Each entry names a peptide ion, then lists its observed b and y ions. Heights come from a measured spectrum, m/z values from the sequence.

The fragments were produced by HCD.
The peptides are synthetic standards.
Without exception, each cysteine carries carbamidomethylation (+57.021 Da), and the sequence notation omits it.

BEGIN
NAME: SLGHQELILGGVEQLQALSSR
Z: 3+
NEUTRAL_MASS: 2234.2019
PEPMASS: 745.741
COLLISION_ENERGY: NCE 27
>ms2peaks
> (175.119 12) y1
> (201.123 7) b2
> (262.151 21) y2
> (331.185 3) y6++
> (349.183 74) y3
> (383.198 9) b7++
> (387.727 4) y7++
> (395.204 3) b4
> (439.740 9) b8++
> (451.756 4) y8++
> (462.267 43) y4
> (496.282 8) b9++
> (516.278 10) y9++
> (523.262 3) b5
> (524.793 7) b10++
> (533.304 74) y5
> (553.304 29) b11++
> (602.838 15) b12++
> (652.305 11) b6
> (661.363 100) y6
> (667.359 22) b13++
> (679.375 13) y13++
> (731.388 25) b14++
> (765.389 39) b7
> (774.447 58) y7
> (787.930 25) b15++
> (851.960 5) b16++
> (878.473 67) b8
> (887.478 21) b17++
> (902.505 42) y8
> (944.020 8) b18++
> (987.536 5) b19++
> (991.557 44) b9
> (1031.548 60) y9
> (1048.579 15) b10
> (1105.600 43) b11
> (1187.638 8) y11
> (1204.668 19) b12
> (1244.659 27) y12
> (1333.711 11) b13
> (1461.770 7) b14
END

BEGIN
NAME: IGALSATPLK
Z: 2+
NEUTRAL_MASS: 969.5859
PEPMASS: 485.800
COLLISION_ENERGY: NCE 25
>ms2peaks
> (147.113 6) y1
> (171.113 53) b2
> (242.150 66) b3
> (260.197 1) y2
> (308.687 1) y6++
> (355.234 13) b4
> (357.250 22) y3
> (365.229 4) y7++
> (400.747 4) y8++
> (429.258 2) y9++
> (442.266 3) b5
> (458.297 10) y4
> (513.303 2) b6
> (529.334 20) y5
> (614.351 2) b7
> (616.366 100) y6
> (711.404 1) b8
> (729.451 41) y7
> (800.488 37) y8
> (824.488 1) b9
> (857.509 91) y9
END

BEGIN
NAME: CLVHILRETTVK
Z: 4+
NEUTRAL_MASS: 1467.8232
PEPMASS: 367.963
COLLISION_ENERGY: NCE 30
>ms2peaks
> (147.113 80) y1
> (246.181 10) y2
> (274.122 15) b2
> (366.221 100) y9+++
> (367.214 4) y6++
> (373.190 10) b3
> (399.243 35) y10+++
> (423.756 45) y7++
> (436.938 12) y11+++
> (480.298 62) y8++
> (510.249 4) b4
> (548.827 82) y9++
> (598.362 18) y10++
> (846.504 12) y7
> (959.588 11) y8
END

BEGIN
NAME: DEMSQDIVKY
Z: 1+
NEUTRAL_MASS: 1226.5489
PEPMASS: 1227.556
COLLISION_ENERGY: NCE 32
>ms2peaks
> (245.077 41) b2
> (310.176 32) y2
> (376.117 39) b3
> (409.245 11) y3
> (463.149 32) b4
> (522.329 8) y4
> (591.208 16) b5
> (637.356 10) y5
> (706.235 100) b6
> (765.414 3) y6
> (819.319 26) b7
> (852.446 6) y7
> (918.387 7) b8
> (983.487 5) y8
> (1112.529 4) y9
END

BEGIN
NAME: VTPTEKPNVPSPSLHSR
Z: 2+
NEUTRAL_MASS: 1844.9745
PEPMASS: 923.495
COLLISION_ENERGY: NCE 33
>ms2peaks
> (175.119 3) y1
> (201.123 2) b2
> (399.210 5) y3
> (528.266 5) b5
> (595.817 3) y11++
> (659.865 12) y12++
> (696.379 5) y6
> (724.386 3) y13++
> (724.393 3) b14++
> (783.411 2) y7
> (823.436 50) y15++
> (867.457 2) b8
> (873.960 10) y16++
> (880.464 49) y8
> (966.525 3) b9
> (979.532 2) y9
> (1190.628 100) y11
> (1318.723 7) y12
END

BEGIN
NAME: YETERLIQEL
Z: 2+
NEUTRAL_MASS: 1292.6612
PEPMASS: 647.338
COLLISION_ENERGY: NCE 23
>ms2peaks
> (132.102 12) y1
> (261.145 24) y2
> (293.113 50) b2
> (389.203 34) y3
> (394.161 6) b3
> (396.698 2) b6++
> (453.240 5) b7++
> (501.285 3) y8++
> (502.287 7) y4
> (517.269 36) b8++
> (523.203 2) b4
> (581.791 70) b9++
> (615.371 3) y5
> (679.305 9) b5
> (771.472 6) y6
> (792.389 21) b6
> (900.515 8) y7
> (905.473 100) b7
> (1001.563 65) y8
> (1033.531 86) b8
> (1130.605 7) y9
> (1162.574 18) b9
END

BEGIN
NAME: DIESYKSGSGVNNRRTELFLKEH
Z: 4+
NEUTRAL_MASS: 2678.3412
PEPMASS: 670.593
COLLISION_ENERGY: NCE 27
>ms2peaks
> (156.077 100) y1
> (229.118 37) b2
> (285.119 11) y2
> (358.161 16) b3
> (445.193 5) b4
> (619.662 8) y16+++
> (648.673 44) y17+++
> (691.371 46) y18+++
> (745.726 31) y19+++
> (774.737 52) y20+++
> (799.084 15) b21+++
> (817.751 100) y21+++
> (842.098 65) b22+++
END

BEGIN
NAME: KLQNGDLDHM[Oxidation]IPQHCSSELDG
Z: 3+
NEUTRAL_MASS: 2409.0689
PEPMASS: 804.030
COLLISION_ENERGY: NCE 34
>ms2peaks
> (191.066 57) y2
> (242.186 16) b2
> (304.150 14) y3
> (370.245 13) b3
> (385.214 3) b7++
> (484.288 6) b4
> (511.257 100) b9++
> (584.774 82) b10++
> (641.316 28) b11++
> (656.336 22) b6
> (753.872 15) b13++
> (769.420 5) b7
> (822.402 10) b14++
> (884.447 47) b8
> (902.417 5) b15++
> (904.346 12) y8
> (1021.506 9) b9
> (1053.970 10) b18++
> (1129.458 16) y10
> (1168.542 4) b10
> (1281.626 8) b11
END

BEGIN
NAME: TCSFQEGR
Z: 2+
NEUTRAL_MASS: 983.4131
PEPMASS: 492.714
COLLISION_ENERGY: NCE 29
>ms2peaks
> (175.119 2) y1
> (232.140 9) y2
> (245.124 1) y4++
> (262.086 19) b2
> (318.659 1) y5++
> (349.118 3) b3
> (361.183 8) y3
> (442.190 9) y7++
> (489.242 16) y4
> (636.310 22) y5
> (723.342 100) y6
> (883.373 7) y7
END